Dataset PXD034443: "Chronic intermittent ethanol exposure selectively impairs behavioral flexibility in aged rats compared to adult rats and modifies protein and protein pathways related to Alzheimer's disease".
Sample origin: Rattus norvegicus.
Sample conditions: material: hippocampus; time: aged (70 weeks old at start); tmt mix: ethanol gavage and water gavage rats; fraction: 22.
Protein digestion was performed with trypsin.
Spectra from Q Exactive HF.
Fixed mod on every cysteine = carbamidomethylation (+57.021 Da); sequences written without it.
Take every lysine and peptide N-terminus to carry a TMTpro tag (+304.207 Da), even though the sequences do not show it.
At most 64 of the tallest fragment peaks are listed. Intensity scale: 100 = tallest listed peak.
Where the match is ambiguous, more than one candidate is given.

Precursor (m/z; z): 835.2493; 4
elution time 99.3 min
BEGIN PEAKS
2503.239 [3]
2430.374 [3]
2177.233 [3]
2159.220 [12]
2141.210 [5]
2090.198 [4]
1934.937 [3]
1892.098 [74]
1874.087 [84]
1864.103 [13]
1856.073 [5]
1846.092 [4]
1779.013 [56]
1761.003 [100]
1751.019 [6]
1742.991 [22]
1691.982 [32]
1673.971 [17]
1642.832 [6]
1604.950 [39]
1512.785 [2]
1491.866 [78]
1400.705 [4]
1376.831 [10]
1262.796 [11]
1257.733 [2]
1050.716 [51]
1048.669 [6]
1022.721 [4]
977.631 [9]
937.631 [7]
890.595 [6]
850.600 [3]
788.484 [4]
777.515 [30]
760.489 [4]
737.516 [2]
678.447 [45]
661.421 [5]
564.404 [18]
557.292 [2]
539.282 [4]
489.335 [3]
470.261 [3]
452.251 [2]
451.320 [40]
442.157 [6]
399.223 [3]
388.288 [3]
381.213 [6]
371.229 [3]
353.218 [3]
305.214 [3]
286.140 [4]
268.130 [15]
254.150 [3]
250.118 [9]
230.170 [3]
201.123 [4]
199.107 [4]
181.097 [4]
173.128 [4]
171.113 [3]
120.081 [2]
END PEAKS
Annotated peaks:
* 451.320 = y1 +K
* 564.404 = y2 +L
* 678.447 = y3 +N
* 777.515 = y4 +V
* 890.595 = y5 +L
* 977.631 = y6 +S
* 1048.669 = y7 +A
* 737.516 = b1 +K
* 850.600 = b2 +L
* 937.631 = b3 +S
* 1050.716 = b4 +I
* 1262.796 = b6 +PD
* 1376.831 = b7 +N
* 1491.866 = b8 +D
* 1604.950 = b9 +L
* 1691.982 = b10 +S
* 1779.013 = b11 +S
* 1892.098 = b12 +L
* 2090.198 = b14 +PT
* 2177.233 = b15 +S
* 661.421 = y3-17
* 760.489 = y4-17
* 1673.971 = b10-18
* 1761.003 = b11-18
* 1874.087 = b12-18
* 2159.220 = b15-18
* 2430.374 = b18-18
* 1022.721 = a4
* 1751.019 = a11
* 1864.103 = a12
* 171.113 = int PT-28
* 173.128 = int LS-28
* 181.097 = int PT-18
* 199.107 = int PT
* 201.123 = int LS
* 268.130 = int PTS-18
* 286.140 = int PTS
* 371.229 = int ASLV
* 399.223 = int SLPT
* 442.157 = int PDND
* 470.261 = int PTSIA
* 557.292 = int PTSIAS
* 305.214 = intact tag
Peptide: KLSIPDNDLSSLPTSIASLVNLK
Chance of being right: 0.99
Formula: C131[13C]21H260N30[15N]6O45; Theoretical neutral mass: 3336.9690 Da; Bonds covered: 20 of 22; Order taken from the database: P5-D6, P13-T14